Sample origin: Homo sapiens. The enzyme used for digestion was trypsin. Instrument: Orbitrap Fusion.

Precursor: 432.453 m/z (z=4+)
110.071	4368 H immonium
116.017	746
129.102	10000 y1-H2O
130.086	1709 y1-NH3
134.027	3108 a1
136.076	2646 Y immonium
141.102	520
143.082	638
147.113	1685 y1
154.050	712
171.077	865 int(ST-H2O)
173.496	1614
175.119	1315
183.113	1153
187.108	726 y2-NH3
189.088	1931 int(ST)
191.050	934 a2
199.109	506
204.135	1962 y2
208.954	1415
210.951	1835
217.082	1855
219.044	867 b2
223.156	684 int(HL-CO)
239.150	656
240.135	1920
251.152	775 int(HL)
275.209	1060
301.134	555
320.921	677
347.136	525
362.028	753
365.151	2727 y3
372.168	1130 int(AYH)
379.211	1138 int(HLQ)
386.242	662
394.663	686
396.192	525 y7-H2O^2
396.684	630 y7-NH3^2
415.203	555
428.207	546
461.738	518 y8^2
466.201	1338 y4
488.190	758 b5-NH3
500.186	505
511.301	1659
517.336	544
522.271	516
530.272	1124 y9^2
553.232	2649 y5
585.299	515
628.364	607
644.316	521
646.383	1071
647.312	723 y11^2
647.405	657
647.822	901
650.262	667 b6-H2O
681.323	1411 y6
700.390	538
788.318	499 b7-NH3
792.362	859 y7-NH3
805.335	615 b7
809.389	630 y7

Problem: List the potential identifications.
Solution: C(cm)GSKAYHLQKSTC(cm)GK
Conf.: very high